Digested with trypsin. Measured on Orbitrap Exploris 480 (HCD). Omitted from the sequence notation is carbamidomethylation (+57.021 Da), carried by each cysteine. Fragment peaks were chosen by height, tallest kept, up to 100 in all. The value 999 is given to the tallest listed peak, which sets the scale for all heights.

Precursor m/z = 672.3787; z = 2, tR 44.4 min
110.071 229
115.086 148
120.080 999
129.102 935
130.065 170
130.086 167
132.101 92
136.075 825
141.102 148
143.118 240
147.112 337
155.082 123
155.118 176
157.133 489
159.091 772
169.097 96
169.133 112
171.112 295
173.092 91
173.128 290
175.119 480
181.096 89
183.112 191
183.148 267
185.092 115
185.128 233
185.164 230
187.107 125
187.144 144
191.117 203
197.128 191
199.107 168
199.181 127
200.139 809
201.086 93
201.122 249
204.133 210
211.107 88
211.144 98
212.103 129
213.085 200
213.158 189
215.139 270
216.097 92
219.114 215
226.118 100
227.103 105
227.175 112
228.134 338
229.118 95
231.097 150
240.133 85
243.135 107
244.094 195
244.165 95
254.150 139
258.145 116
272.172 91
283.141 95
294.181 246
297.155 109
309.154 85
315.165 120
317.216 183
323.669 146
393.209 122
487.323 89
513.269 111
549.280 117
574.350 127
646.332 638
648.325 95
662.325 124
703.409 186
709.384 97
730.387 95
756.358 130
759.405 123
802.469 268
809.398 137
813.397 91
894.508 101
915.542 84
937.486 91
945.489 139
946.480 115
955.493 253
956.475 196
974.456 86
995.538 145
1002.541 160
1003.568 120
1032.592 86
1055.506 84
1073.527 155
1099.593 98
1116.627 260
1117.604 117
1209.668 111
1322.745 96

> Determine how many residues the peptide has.
Number of residues: 13.

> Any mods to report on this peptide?
The answer is no.

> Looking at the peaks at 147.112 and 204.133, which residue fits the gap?
The peaks are 57.021 apart, matching glycine (G) with residue mass 57.021.

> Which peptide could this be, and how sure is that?
NLNSLVESGLLGK, fairly high, 90%; or NLSNLVESGLLGK, very low, 10%
The order of two neighbouring residues is in doubt.

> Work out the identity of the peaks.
{"y1": 147.112, "y2": 204.133, "y3": 317.216, "y5": 487.323, "y6": 574.350, "y7": 703.409, "y8": 802.469, "y9": 915.542, "y11": 1116.627, "b2": 228.134, "y1-H2O": 129.102, "y1-NH3": 130.086, "y2-NH3": 187.107, "y11-NH3": 1099.593, "b2-NH3": 211.107, "a2": 200.139}

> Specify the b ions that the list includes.
b2.